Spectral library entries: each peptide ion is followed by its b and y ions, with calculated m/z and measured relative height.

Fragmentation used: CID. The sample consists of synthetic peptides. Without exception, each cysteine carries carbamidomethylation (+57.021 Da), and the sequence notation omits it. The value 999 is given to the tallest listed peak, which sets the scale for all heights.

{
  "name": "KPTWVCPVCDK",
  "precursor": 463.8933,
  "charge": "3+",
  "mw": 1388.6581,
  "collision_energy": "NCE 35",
  "peak_list": [
  {"mz": 131.57, "int": 1, "label": "y2(2+)"},
  {"mz": 147.11, "int": 6, "label": "y1"},
  {"mz": 164.10, "int": 1, "label": "b3(2+)"},
  {"mz": 211.59, "int": 3, "label": "y3(2+)"},
  {"mz": 226.15, "int": 17, "label": "b2"},
  {"mz": 257.14, "int": 1, "label": "b4(2+)"},
  {"mz": 262.14, "int": 7, "label": "y2"},
  {"mz": 306.68, "int": 40, "label": "b5(2+)"},
  {"mz": 309.65, "int": 218, "label": "y5(2+)"},
  {"mz": 327.20, "int": 22, "label": "b3"},
  {"mz": 386.69, "int": 999, "label": "b6(2+)"},
  {"mz": 389.66, "int": 117, "label": "y6(2+)"},
  {"mz": 422.17, "int": 40, "label": "y3"},
  {"mz": 435.22, "int": 15, "label": "b7(2+)"},
  {"mz": 439.20, "int": 21, "label": "y7(2+)"},
  {"mz": 484.75, "int": 34, "label": "b8(2+)"},
  {"mz": 513.28, "int": 25, "label": "b4"},
  {"mz": 521.24, "int": 17, "label": "y4"},
  {"mz": 532.24, "int": 6, "label": "y8(2+)"},
  {"mz": 564.77, "int": 12, "label": "b9(2+)"},
  {"mz": 582.76, "int": 14, "label": "y9(2+)"},
  {"mz": 612.35, "int": 161, "label": "b5"},
  {"mz": 618.29, "int": 942, "label": "y5"},
  {"mz": 622.28, "int": 6, "label": "b10(2+)"},
  {"mz": 631.29, "int": 9, "label": "y10(2+)"},
  {"mz": 772.38, "int": 86, "label": "b6"},
  {"mz": 778.32, "int": 50, "label": "y6"},
  {"mz": 869.43, "int": 1, "label": "b7"},
  {"mz": 877.39, "int": 1, "label": "y7"},
  {"mz": 968.50, "int": 1, "label": "b8"},
  {"mz": 1128.53, "int": 1, "label": "b9"}
]
}

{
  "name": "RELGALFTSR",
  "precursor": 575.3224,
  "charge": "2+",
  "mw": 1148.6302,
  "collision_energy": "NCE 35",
  "peak_list": [
  {"mz": 175.12, "int": 214, "label": "y1"},
  {"mz": 262.15, "int": 55, "label": "y2"},
  {"mz": 286.15, "int": 130, "label": "b2"},
  {"mz": 312.18, "int": 24, "label": "y5(2+)"},
  {"mz": 320.69, "int": 9, "label": "b6(2+)"},
  {"mz": 363.20, "int": 116, "label": "y3"},
  {"mz": 376.21, "int": 2, "label": "y7(2+)"},
  {"mz": 394.23, "int": 23, "label": "b7(2+)"},
  {"mz": 399.24, "int": 74, "label": "b3"},
  {"mz": 444.75, "int": 101, "label": "b8(2+)"},
  {"mz": 456.26, "int": 66, "label": "b4"},
  {"mz": 488.27, "int": 104, "label": "b9(2+)"},
  {"mz": 497.27, "int": 31, "label": "y9(2+)"},
  {"mz": 510.27, "int": 255, "label": "y4"},
  {"mz": 527.29, "int": 270, "label": "b5"},
  {"mz": 623.35, "int": 245, "label": "y5"},
  {"mz": 640.38, "int": 696, "label": "b6"},
  {"mz": 694.39, "int": 53, "label": "y6"},
  {"mz": 751.41, "int": 353, "label": "y7"},
  {"mz": 787.45, "int": 752, "label": "b7"},
  {"mz": 864.49, "int": 740, "label": "y8"},
  {"mz": 888.49, "int": 408, "label": "b8"},
  {"mz": 975.53, "int": 659, "label": "b9"},
  {"mz": 993.54, "int": 999, "label": "y9"}
]
}

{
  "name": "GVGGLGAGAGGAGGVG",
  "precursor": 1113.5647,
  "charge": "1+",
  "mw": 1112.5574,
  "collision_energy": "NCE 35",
  "peak_list": [
  {"mz": 360.19, "int": 2, "label": "y5"},
  {"mz": 384.22, "int": 2, "label": "b5"},
  {"mz": 417.21, "int": 5, "label": "y6"},
  {"mz": 441.25, "int": 2, "label": "b6"},
  {"mz": 474.23, "int": 53, "label": "y7"},
  {"mz": 512.28, "int": 12, "label": "b7"},
  {"mz": 545.27, "int": 45, "label": "y8"},
  {"mz": 569.30, "int": 15, "label": "b8"},
  {"mz": 602.29, "int": 227, "label": "y9"},
  {"mz": 640.34, "int": 69, "label": "b9"},
  {"mz": 673.33, "int": 87, "label": "y10"},
  {"mz": 697.36, "int": 64, "label": "b10"},
  {"mz": 730.35, "int": 324, "label": "y11"},
  {"mz": 754.38, "int": 60, "label": "b11"},
  {"mz": 825.42, "int": 197, "label": "b12"},
  {"mz": 843.43, "int": 87, "label": "y12"},
  {"mz": 882.44, "int": 220, "label": "b13"},
  {"mz": 900.45, "int": 113, "label": "y13"},
  {"mz": 939.46, "int": 253, "label": "b14"},
  {"mz": 957.47, "int": 591, "label": "y14"},
  {"mz": 1038.53, "int": 999, "label": "b15"},
  {"mz": 1056.54, "int": 5, "label": "y15"}
]
}

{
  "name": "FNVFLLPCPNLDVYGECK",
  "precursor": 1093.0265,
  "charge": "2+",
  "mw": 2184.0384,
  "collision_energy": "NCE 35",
  "peak_list": [
  {"mz": 307.14, "int": 2, "label": "y2"},
  {"mz": 361.19, "int": 18, "label": "b3"},
  {"mz": 436.19, "int": 8, "label": "y3"},
  {"mz": 493.21, "int": 9, "label": "y4"},
  {"mz": 508.26, "int": 16, "label": "b4"},
  {"mz": 549.25, "int": 13, "label": "y9(2+)"},
  {"mz": 621.34, "int": 42, "label": "b5"},
  {"mz": 656.27, "int": 39, "label": "y5"},
  {"mz": 726.32, "int": 43, "label": "y12(2+)"},
  {"mz": 734.42, "int": 203, "label": "b6"},
  {"mz": 755.34, "int": 32, "label": "y6"},
  {"mz": 831.48, "int": 18, "label": "b7"},
  {"mz": 839.40, "int": 18, "label": "y14(2+)"},
  {"mz": 870.37, "int": 84, "label": "y7"},
  {"mz": 912.94, "int": 22, "label": "y15(2+)"},
  {"mz": 962.47, "int": 29, "label": "y16(2+)"},
  {"mz": 983.45, "int": 32, "label": "y8"},
  {"mz": 991.51, "int": 43, "label": "b8"},
  {"mz": 1019.49, "int": 22, "label": "y17(2+)"},
  {"mz": 1097.49, "int": 1, "label": "y9"},
  {"mz": 1194.55, "int": 71, "label": "y10"},
  {"mz": 1202.60, "int": 10, "label": "b10"},
  {"mz": 1315.69, "int": 14, "label": "b11"},
  {"mz": 1354.58, "int": 51, "label": "y11"},
  {"mz": 1430.71, "int": 22, "label": "b12"},
  {"mz": 1451.63, "int": 999, "label": "y12"},
  {"mz": 1529.78, "int": 24, "label": "b13"},
  {"mz": 1564.71, "int": 174, "label": "y13"},
  {"mz": 1677.80, "int": 22, "label": "y14"},
  {"mz": 1692.85, "int": 20, "label": "b14"},
  {"mz": 1824.87, "int": 11, "label": "y15"},
  {"mz": 1878.91, "int": 20, "label": "b16"}
]
}

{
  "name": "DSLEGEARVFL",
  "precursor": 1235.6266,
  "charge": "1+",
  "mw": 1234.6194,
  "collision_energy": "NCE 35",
  "peak_list": [
  {"mz": 378.24, "int": 1, "label": "y3"},
  {"mz": 445.19, "int": 2, "label": "b4"},
  {"mz": 502.21, "int": 1, "label": "b5"},
  {"mz": 534.34, "int": 7, "label": "y4"},
  {"mz": 605.38, "int": 180, "label": "y5"},
  {"mz": 631.26, "int": 6, "label": "b6"},
  {"mz": 702.29, "int": 8, "label": "b7"},
  {"mz": 734.42, "int": 5, "label": "y6"},
  {"mz": 791.44, "int": 237, "label": "y7"},
  {"mz": 858.40, "int": 65, "label": "b8"},
  {"mz": 920.48, "int": 11, "label": "y8"},
  {"mz": 957.46, "int": 22, "label": "b9"},
  {"mz": 1033.57, "int": 26, "label": "y9"},
  {"mz": 1104.53, "int": 54, "label": "b10"},
  {"mz": 1120.60, "int": 999, "label": "y10"}
]
}

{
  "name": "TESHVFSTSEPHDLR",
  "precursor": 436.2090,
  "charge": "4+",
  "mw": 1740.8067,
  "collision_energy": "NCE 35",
  "peak_list": [
  {"mz": 175.12, "int": 11, "label": "y1"},
  {"mz": 180.77, "int": 1, "label": "y4(3+)"},
  {"mz": 202.12, "int": 5, "label": "y3(2+)"},
  {"mz": 213.12, "int": 13, "label": "y5(3+)"},
  {"mz": 228.10, "int": 6, "label": "b4(2+)"},
  {"mz": 231.10, "int": 66, "label": "b2"},
  {"mz": 256.13, "int": 3, "label": "y6(3+)"},
  {"mz": 270.65, "int": 18, "label": "y4(2+)"},
  {"mz": 277.63, "int": 29, "label": "b5(2+)"},
  {"mz": 285.14, "int": 3, "label": "y7(3+)"},
  {"mz": 288.20, "int": 28, "label": "y2"},
  {"mz": 318.13, "int": 11, "label": "b3"},
  {"mz": 319.17, "int": 395, "label": "y5(2+)"},
  {"mz": 347.84, "int": 9, "label": "y9(3+)"},
  {"mz": 351.17, "int": 60, "label": "b6(2+)"},
  {"mz": 383.70, "int": 11, "label": "y6(2+)"},
  {"mz": 394.68, "int": 15, "label": "b7(2+)"},
  {"mz": 396.86, "int": 33, "label": "y10(3+)"},
  {"mz": 403.23, "int": 43, "label": "y3"},
  {"mz": 427.21, "int": 457, "label": "y7(2+)"},
  {"mz": 429.88, "int": 56, "label": "y11(3+)"},
  {"mz": 445.21, "int": 7, "label": "b8(2+)"},
  {"mz": 447.20, "int": 6, "label": "b12(3+)"},
  {"mz": 455.19, "int": 50, "label": "b4"},
  {"mz": 475.57, "int": 30, "label": "y12(3+)"},
  {"mz": 477.74, "int": 79, "label": "y8(2+)"},
  {"mz": 485.54, "int": 14, "label": "b13(3+)"},
  {"mz": 504.58, "int": 999, "label": "y13(3+)"},
  {"mz": 521.25, "int": 273, "label": "y9(2+)"},
  {"mz": 540.29, "int": 24, "label": "y4"},
  {"mz": 547.59, "int": 175, "label": "y14(3+)"},
  {"mz": 553.24, "int": 43, "label": "b10(2+)"},
  {"mz": 554.26, "int": 48, "label": "b5"},
  {"mz": 594.79, "int": 193, "label": "y10(2+)"},
  {"mz": 601.77, "int": 3, "label": "b11(2+)"},
  {"mz": 637.34, "int": 49, "label": "y5"},
  {"mz": 644.32, "int": 63, "label": "y11(2+)"},
  {"mz": 670.30, "int": 9, "label": "b12(2+)"},
  {"mz": 701.33, "int": 14, "label": "b6"},
  {"mz": 756.37, "int": 2, "label": "y13(2+)"},
  {"mz": 766.38, "int": 5, "label": "y6"},
  {"mz": 784.35, "int": 1, "label": "b14(2+)"},
  {"mz": 788.36, "int": 5, "label": "b7"},
  {"mz": 820.89, "int": 1, "label": "y14(2+)"},
  {"mz": 853.42, "int": 10, "label": "y7"},
  {"mz": 889.41, "int": 7, "label": "b8"},
  {"mz": 954.46, "int": 2, "label": "y8"},
  {"mz": 976.44, "int": 5, "label": "b9"},
  {"mz": 1041.50, "int": 1, "label": "y9"},
  {"mz": 1105.48, "int": 1, "label": "b10"}
]
}

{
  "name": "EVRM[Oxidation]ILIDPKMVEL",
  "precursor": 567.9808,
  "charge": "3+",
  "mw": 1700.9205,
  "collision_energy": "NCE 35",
  "peak_list": [
  {"mz": 193.11, "int": 1, "label": "b3(2+)"},
  {"mz": 229.12, "int": 25, "label": "b2"},
  {"mz": 261.14, "int": 19, "label": "y2"},
  {"mz": 310.18, "int": 3, "label": "y5(2+)"},
  {"mz": 323.17, "int": 10, "label": "b5(2+)"},
  {"mz": 358.70, "int": 27, "label": "y6(2+)"},
  {"mz": 360.21, "int": 7, "label": "y3"},
  {"mz": 379.72, "int": 78, "label": "b6(2+)"},
  {"mz": 385.22, "int": 6, "label": "b3"},
  {"mz": 416.22, "int": 22, "label": "y7(2+)"},
  {"mz": 436.26, "int": 76, "label": "b7(2+)"},
  {"mz": 472.76, "int": 22, "label": "y8(2+)"},
  {"mz": 491.25, "int": 12, "label": "y4"},
  {"mz": 493.77, "int": 83, "label": "b8(2+)"},
  {"mz": 529.30, "int": 17, "label": "y9(2+)"},
  {"mz": 532.25, "int": 33, "label": "b4"},
  {"mz": 606.34, "int": 7, "label": "b10(2+)"},
  {"mz": 619.35, "int": 7, "label": "y5"},
  {"mz": 645.34, "int": 24, "label": "b5"},
  {"mz": 659.36, "int": 9, "label": "y11(2+)"},
  {"mz": 671.86, "int": 23, "label": "b11(2+)"},
  {"mz": 716.40, "int": 84, "label": "y6"},
  {"mz": 721.40, "int": 246, "label": "b12(2+)"},
  {"mz": 737.41, "int": 19, "label": "y12(2+)"},
  {"mz": 758.42, "int": 40, "label": "b6"},
  {"mz": 785.92, "int": 999, "label": "b13(2+)"},
  {"mz": 786.95, "int": 280, "label": "y13(2+)"},
  {"mz": 831.43, "int": 62, "label": "y7"},
  {"mz": 871.51, "int": 38, "label": "b7"},
  {"mz": 944.51, "int": 54, "label": "y8"},
  {"mz": 986.53, "int": 31, "label": "b8"},
  {"mz": 1057.60, "int": 1, "label": "y9"},
  {"mz": 1211.68, "int": 1, "label": "b10"}
]
}

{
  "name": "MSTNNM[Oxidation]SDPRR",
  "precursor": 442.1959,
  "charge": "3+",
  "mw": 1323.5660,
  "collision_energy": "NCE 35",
  "peak_list": [
  {"mz": 175.12, "int": 28, "label": "y1"},
  {"mz": 214.64, "int": 508, "label": "y3(2+)"},
  {"mz": 219.08, "int": 84, "label": "b2"},
  {"mz": 272.15, "int": 11, "label": "y4(2+)"},
  {"mz": 315.67, "int": 11, "label": "y5(2+)"},
  {"mz": 320.13, "int": 4, "label": "b3"},
  {"mz": 331.22, "int": 1, "label": "y2"},
  {"mz": 389.19, "int": 15, "label": "y6(2+)"},
  {"mz": 428.27, "int": 69, "label": "y3"},
  {"mz": 434.17, "int": 3, "label": "b4"},
  {"mz": 446.21, "int": 5, "label": "y7(2+)"},
  {"mz": 503.23, "int": 120, "label": "y8(2+)"},
  {"mz": 548.21, "int": 4, "label": "b5"},
  {"mz": 553.75, "int": 999, "label": "y9(2+)"},
  {"mz": 575.73, "int": 3, "label": "b10(2+)"},
  {"mz": 597.27, "int": 931, "label": "y10(2+)"},
  {"mz": 630.33, "int": 1, "label": "y5"},
  {"mz": 695.25, "int": 2, "label": "b6"},
  {"mz": 777.37, "int": 1, "label": "y6"},
  {"mz": 897.31, "int": 82, "label": "b8"}
]
}

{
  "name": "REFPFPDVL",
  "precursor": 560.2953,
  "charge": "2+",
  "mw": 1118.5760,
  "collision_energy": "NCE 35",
  "peak_list": [
  {"mz": 231.17, "int": 19, "label": "y2"},
  {"mz": 265.64, "int": 1, "label": "b4(2+)"},
  {"mz": 286.15, "int": 13, "label": "b2"},
  {"mz": 339.17, "int": 1, "label": "b5(2+)"},
  {"mz": 346.20, "int": 2, "label": "y3"},
  {"mz": 387.70, "int": 20, "label": "b6(2+)"},
  {"mz": 433.22, "int": 121, "label": "b3"},
  {"mz": 443.25, "int": 441, "label": "y4"},
  {"mz": 445.21, "int": 79, "label": "b7(2+)"},
  {"mz": 494.75, "int": 999, "label": "b8(2+)"},
  {"mz": 530.27, "int": 11, "label": "b4"},
  {"mz": 590.32, "int": 6, "label": "y5"},
  {"mz": 677.34, "int": 579, "label": "b5"},
  {"mz": 687.37, "int": 109, "label": "y6"},
  {"mz": 774.39, "int": 3, "label": "b6"},
  {"mz": 834.44, "int": 21, "label": "y7"},
  {"mz": 889.42, "int": 219, "label": "b7"},
  {"mz": 988.49, "int": 182, "label": "b8"}
]
}

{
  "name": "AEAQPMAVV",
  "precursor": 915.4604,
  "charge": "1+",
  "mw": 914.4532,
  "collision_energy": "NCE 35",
  "peak_list": [
  {"mz": 272.12, "int": 4, "label": "b3"},
  {"mz": 288.19, "int": 1, "label": "y3"},
  {"mz": 400.18, "int": 10, "label": "b4"},
  {"mz": 419.23, "int": 1, "label": "y4"},
  {"mz": 497.24, "int": 4, "label": "b5"},
  {"mz": 516.29, "int": 320, "label": "y5"},
  {"mz": 628.28, "int": 50, "label": "b6"},
  {"mz": 644.34, "int": 25, "label": "y6"},
  {"mz": 699.31, "int": 287, "label": "b7"},
  {"mz": 715.38, "int": 24, "label": "y7"},
  {"mz": 798.38, "int": 999, "label": "b8"},
  {"mz": 844.42, "int": 1, "label": "y8"}
]
}

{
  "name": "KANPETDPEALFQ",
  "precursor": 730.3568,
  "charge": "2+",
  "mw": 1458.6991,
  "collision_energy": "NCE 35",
  "peak_list": [
  {"mz": 294.14, "int": 384, "label": "y2"},
  {"mz": 314.18, "int": 32, "label": "b3"},
  {"mz": 407.23, "int": 75, "label": "y3"},
  {"mz": 411.24, "int": 5, "label": "b4"},
  {"mz": 427.21, "int": 1, "label": "b8(2+)"},
  {"mz": 478.27, "int": 45, "label": "y4"},
  {"mz": 491.73, "int": 4, "label": "b9(2+)"},
  {"mz": 527.25, "int": 42, "label": "b10(2+)"},
  {"mz": 540.28, "int": 41, "label": "b5"},
  {"mz": 583.79, "int": 324, "label": "b11(2+)"},
  {"mz": 607.31, "int": 17, "label": "y5"},
  {"mz": 641.33, "int": 127, "label": "b6"},
  {"mz": 657.32, "int": 893, "label": "b12(2+)"},
  {"mz": 704.36, "int": 295, "label": "y6"},
  {"mz": 756.35, "int": 305, "label": "b7"},
  {"mz": 819.39, "int": 107, "label": "y7"},
  {"mz": 853.41, "int": 17, "label": "b8"},
  {"mz": 920.44, "int": 40, "label": "y8"},
  {"mz": 982.45, "int": 107, "label": "b9"},
  {"mz": 1049.48, "int": 4, "label": "y9"},
  {"mz": 1053.48, "int": 269, "label": "b10"},
  {"mz": 1146.53, "int": 112, "label": "y10"},
  {"mz": 1166.57, "int": 999, "label": "b11"},
  {"mz": 1260.57, "int": 22, "label": "y11"},
  {"mz": 1313.64, "int": 550, "label": "b12"},
  {"mz": 1331.61, "int": 3, "label": "y12"}
]
}